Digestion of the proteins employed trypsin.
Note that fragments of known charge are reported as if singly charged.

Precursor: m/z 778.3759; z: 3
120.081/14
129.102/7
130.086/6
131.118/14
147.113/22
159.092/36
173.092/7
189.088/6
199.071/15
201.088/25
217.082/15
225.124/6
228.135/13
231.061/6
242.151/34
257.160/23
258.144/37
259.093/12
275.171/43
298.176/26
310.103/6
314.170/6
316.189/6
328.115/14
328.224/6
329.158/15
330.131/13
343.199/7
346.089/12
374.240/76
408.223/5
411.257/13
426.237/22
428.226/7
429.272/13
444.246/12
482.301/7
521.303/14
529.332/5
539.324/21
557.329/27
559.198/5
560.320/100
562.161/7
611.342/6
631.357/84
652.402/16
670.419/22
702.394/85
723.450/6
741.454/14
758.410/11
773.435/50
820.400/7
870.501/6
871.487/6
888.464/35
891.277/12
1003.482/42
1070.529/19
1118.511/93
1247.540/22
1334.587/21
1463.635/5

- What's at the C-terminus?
  Lysine [K].

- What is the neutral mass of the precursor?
  From (m/z − 1.00728) × 3 we get 2332.106 Da.

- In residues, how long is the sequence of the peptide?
  It has 21 residues.

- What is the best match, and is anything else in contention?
  LQTTLLAEESEDDDAAAWVQK [99%]

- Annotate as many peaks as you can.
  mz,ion
147.113,y1 +K
275.171,y2 +Q
374.240,y3 +V
560.320,y4 +W
631.357,y5 +A
702.394,y6 +A
773.435,y7 +A
888.464,y8 +D
1003.482,y9 +D
1118.511,y10 +D
1334.587,y12 +SE
1463.635,y13 +E
242.151,b2 +LQ
343.199,b3 +T
444.246,b4 +T
557.329,b5 +L
670.419,b6 +L
741.454,b7 +A
870.501,b8 +E
129.102,y1-18
130.086,y1-17
257.160,y2-18
258.144,y2-17
225.124,b2-17
426.237,b4-18
539.324,b5-18
652.402,b6-18
723.450,b7-18
529.332,a5
173.092,int AE-28
189.088,int ES-28
199.071,int ES-18
201.088,int AE
217.082,int ES
228.135,int VQ
231.061,int DD
259.093,int EE
298.176,int TTL-18
314.170,int LAE
316.189,int TTL
328.224,int TLL
330.131,int AEE
346.089,int DDD
429.272,int TTLL
159.092,imm. W